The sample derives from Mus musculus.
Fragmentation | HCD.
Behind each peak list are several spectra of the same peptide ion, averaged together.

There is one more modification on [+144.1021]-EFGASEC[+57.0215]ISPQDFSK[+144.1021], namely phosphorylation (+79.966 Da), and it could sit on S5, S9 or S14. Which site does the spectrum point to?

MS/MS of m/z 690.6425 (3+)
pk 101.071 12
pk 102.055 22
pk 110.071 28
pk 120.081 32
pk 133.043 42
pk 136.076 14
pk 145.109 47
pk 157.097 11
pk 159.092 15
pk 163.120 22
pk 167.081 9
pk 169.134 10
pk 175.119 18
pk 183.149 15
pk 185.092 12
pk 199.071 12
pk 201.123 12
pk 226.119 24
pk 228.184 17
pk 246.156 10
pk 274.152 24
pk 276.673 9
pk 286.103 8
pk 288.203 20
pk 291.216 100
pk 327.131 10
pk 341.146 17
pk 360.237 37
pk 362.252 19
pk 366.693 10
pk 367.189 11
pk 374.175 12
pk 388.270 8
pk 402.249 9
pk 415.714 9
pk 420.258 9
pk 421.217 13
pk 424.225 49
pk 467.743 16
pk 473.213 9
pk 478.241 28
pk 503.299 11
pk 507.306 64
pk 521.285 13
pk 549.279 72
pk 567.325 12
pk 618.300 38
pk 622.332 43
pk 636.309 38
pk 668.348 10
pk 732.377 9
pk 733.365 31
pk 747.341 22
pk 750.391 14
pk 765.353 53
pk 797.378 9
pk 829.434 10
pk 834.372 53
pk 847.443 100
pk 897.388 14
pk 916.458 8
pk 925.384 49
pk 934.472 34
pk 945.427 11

Ion evidence (y6++ at 473.213 and y6 at 945.427) fits S14, not S9. b5 at 636.309, b6 at 765.353 and b7 at 925.384 can be matched with the modification on S14, but not with it on S5. It sits on S14: [+144.1021]-EFGASEC[+57.0215]ISPQDFS[+79.9663]K[+144.1021].

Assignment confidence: secure
Assignments: 101.07 -> imm. Q | 102.06 -> imm. E | 120.08 -> imm. F | 133.04 -> imm. C(cam) | 145.11 -> tag ion | 157.10 -> int. SP-CO | 167.08 -> int. SP-H2O | 185.09 -> int. SP | 201.12 -> int. IS | 226.12 -> int. PQ | 246.16 -> a1 | 274.15 -> b1 | 291.22 -> y1 | 341.15 -> int. PQD | 360.24 -> y2-H3PO4 | 421.22 -> b2 | 424.23 -> y6-H3PO4++ | 467.74 -> y7-H3PO4++ | 473.21 -> y6++ | 478.24 -> b3 | 507.31 -> y3-H3PO4 | 521.29 -> a4 | 549.28 -> b4 | 618.30 -> b5-H2O | 622.33 -> y4-H3PO4 | 636.31 -> b5 | 747.34 -> b6-H2O | 750.39 -> y5-H3PO4 | 765.35 -> b6 | 847.44 -> y6-H3PO4 | 897.39 -> a7 | 925.38 -> b7 | 934.47 -> y7-H3PO4 | 945.43 -> y6